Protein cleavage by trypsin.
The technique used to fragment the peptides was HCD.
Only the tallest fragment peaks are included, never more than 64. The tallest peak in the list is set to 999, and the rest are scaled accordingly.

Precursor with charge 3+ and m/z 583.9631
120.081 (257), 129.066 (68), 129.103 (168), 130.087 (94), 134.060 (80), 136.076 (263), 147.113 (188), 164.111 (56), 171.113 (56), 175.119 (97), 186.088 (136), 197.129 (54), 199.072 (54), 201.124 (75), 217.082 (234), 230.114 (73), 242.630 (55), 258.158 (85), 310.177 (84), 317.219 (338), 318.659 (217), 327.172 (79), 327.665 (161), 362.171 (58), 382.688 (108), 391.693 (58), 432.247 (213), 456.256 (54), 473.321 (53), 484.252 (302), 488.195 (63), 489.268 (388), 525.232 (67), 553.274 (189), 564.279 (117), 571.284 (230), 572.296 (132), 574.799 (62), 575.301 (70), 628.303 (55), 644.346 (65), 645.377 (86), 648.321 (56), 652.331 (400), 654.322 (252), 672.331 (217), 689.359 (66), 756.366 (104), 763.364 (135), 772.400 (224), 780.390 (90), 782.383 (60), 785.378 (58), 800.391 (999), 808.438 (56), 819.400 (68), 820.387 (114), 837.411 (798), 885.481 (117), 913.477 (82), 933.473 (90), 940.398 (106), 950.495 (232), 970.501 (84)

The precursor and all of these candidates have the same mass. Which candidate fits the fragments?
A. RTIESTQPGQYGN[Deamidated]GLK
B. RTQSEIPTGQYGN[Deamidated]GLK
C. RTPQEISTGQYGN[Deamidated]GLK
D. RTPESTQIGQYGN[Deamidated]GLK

Option D. Count of matched b and y ions: 10 for A, 11 for B, 10 for C and 16 for D.

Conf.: confident
Assigned peaks:
ion	m/z
y(1)-H2O	129.103
y(1)-NH3	130.087
imm. Y	136.076
y(1)	147.113
internal-IG	171.113
internal-GQ	186.088
internal-ES-H2O	199.072
internal-ES	217.082
internal-TQ	230.114
b(4) 2+	242.630
b(2)	258.158
y(3)	317.219
b(6)-H2O 2+	327.665
b(7)-H2O 2+	391.693
y(4)	432.247
a(4)	456.256
b(4)	484.252
y(5)	489.268
b(5)-H2O	553.274
b(5)	571.284
y(6)	652.331
b(6)-H2O	654.322
b(6)	672.331
y(7)-NH3	763.364
a(7)	772.400
y(7)	780.390
b(7)-H2O	782.383
b(7)	800.391
y(8)-NH3	820.387
y(8)	837.411
a(8)	885.481
b(8)	913.477
y(9)-NH3	933.473
y(9)	950.495
b(9)	970.501